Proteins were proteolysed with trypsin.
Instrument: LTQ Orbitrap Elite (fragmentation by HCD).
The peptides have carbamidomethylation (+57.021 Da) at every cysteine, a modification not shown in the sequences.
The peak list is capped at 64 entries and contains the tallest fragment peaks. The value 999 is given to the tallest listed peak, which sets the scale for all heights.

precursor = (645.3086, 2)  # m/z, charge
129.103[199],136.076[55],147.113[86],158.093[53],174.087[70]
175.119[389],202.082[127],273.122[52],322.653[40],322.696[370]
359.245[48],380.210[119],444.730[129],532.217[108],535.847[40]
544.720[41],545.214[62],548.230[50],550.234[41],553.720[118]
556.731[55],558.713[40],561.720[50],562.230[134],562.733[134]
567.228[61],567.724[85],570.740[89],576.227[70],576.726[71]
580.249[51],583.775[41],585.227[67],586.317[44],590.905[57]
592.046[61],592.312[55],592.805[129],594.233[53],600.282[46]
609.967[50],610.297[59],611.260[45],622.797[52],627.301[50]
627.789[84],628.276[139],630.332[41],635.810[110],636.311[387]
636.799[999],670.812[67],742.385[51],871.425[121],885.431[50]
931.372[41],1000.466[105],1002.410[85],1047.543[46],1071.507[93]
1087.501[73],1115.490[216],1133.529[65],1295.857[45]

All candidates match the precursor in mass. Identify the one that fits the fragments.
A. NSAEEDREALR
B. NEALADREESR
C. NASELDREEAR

A, namely NSAEEDREALR.

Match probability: 0.99
Marked peaks: [(636.799, "parent-17^2"), (175.119, "y1"), (636.311, "parent-18^2"), (322.696, "y5^2"), (1115.490, "b10"), (444.730, "y7^2"), (202.082, "b2"), (871.425, "y7-17"), (380.210, "y6^2"), (1000.466, "y8-17"), (1071.507, "y9-17"), (1002.410, "b9"), (1087.501, "a10"), (174.087, "a2"), (158.093, "y1-17"), (273.122, "b3"), (742.385, "y6-17"), (359.245, "y3"), (931.372, "b8")]